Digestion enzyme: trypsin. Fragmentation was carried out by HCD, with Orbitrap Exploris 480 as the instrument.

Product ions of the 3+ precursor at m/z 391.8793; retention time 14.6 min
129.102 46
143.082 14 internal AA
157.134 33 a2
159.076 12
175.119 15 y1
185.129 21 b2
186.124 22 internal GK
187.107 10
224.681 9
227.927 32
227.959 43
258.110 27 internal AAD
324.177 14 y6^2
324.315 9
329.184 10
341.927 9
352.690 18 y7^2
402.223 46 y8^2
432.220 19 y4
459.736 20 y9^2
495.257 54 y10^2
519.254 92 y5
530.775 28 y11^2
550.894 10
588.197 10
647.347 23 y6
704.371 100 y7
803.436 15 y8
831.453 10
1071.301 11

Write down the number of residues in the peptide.
12 residues.

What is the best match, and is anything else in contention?
LAADVGKSGAER
Est. probability: 99%
Other possibilities: nothing close

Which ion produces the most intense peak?
That's y7 at m/z 704.371, in other words the last 7 residues (GKSGAER), charge 1+.

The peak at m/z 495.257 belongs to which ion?
Ion: y10^2. m/z: 495.257. Corresponds to the last 10 residues (ADVGKSGAER), charge 2+.

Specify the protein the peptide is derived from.
ADP/ATP translocase (SLC25A6, A0A0P6JGD2, Heterocephalus glaber), residues 141 to 152.